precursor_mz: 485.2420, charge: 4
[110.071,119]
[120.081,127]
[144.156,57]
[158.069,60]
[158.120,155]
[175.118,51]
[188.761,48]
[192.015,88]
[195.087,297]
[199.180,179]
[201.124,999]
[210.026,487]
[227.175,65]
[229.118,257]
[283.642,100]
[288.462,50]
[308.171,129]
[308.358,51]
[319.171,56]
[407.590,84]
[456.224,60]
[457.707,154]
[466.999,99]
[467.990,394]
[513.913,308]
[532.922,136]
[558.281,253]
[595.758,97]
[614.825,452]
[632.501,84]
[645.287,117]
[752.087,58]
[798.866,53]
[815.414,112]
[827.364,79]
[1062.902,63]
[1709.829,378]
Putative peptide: DLIGHIVEFSQDQHGSR (confident, 99%)
Chemical formula: C83H128N26O28
Calculated monoisotopic mass: 1936.9391 Da
Error: -0.1 ppm
Intensity explained: 59%
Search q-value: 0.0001
Taxon: Homo sapiens
Neutral mass: 1936.939 Da
Residues the ladder does not order: D1-L2, H5-I6, E8-F9, Q11-Q13, G15-S16
Peak labels: {"Imm-H": 110.071, "Imm-F": 120.081, "y1": 175.118, "internal GH": 195.087, "internal LI-CO": 199.180, "a2": 201.124, "internal LI": 227.175, "b2": 229.118, "y5-H2O^2+": 283.642, "internal IGH": 308.171, "y3": 319.171, "y4": 456.224, "y8^2+": 457.707, "y13^3+": 513.913, "y14^3+": 532.922, "y10^2+": 595.758, "y11^2+": 645.287, "y14^2+": 798.866, "y7": 827.364, "y15": 1709.829}

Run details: The sample is from Homo sapiens. Conditions of this sample: strain: HEK293; material: nuclear extract; extract: biotinylated RNA oligonucleotide pull-down. Digestion protease: trypsin. Instrument: Q Exactive. Charge deconvolution was applied to those fragments whose charge was readable.